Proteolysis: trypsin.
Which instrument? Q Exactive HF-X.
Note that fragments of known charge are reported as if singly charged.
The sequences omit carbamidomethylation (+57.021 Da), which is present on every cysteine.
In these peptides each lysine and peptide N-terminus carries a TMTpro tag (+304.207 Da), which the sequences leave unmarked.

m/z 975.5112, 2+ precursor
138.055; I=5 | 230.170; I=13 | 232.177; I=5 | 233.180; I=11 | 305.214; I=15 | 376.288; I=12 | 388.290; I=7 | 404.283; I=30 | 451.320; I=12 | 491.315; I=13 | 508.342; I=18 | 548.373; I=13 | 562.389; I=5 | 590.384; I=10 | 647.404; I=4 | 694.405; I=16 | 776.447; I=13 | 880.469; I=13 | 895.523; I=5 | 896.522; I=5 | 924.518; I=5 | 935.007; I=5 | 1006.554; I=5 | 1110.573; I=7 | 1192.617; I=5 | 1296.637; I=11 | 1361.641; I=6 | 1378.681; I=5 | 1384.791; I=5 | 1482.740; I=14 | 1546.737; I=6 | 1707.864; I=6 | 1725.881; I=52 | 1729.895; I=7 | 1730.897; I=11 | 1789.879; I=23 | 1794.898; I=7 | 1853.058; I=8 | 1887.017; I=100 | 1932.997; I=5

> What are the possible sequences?
VSVGEFM(+15.99)GEGEGK
Estimated confidence: 99%

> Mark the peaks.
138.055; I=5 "?" | 230.170; I=13 "?" | 232.177; I=5 "?" | 233.180; I=11 "?" | 305.214; I=15 "tag ion" | 376.288; I=12 "a1" | 388.290; I=7 "?" | 404.283; I=30 "b1" | 451.320; I=12 "y1" | 491.315; I=13 "b2" | 508.342; I=18 "y2" | 548.373; I=13 "?" | 562.389; I=5 "a3" | 590.384; I=10 "b3" | 647.404; I=4 "b4" | 694.405; I=16 "y4" | 776.447; I=13 "b5" | 880.469; I=13 "y6" | 895.523; I=5 "?" | 896.522; I=5 "?" | 924.518; I=5 "?" | 935.007; I=5 "?" | 1006.554; I=5 "b7-CH4SO" | 1110.573; I=7 "y8-CH4SO" | 1192.617; I=5 "b9-CH4SO" | 1296.637; I=11 "y10-CH4SO" | 1361.641; I=6 "?" | 1378.681; I=5 "b11-CH4SO" | 1384.791; I=5 "?" | 1482.740; I=14 "y12-CH4SO" | 1546.737; I=6 "y12" | 1707.864; I=6 "?" | 1725.881; I=52 "?" | 1729.895; I=7 "?" | 1730.897; I=11 "?" | 1789.879; I=23 "?" | 1794.898; I=7 "?" | 1853.058; I=8 "?" | 1887.017; I=100 "?" | 1932.997; I=5 "?"

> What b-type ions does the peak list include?
b1, b2, b3, b4 and b5.

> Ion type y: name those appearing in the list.
y1, y2, y4, y6 and y12.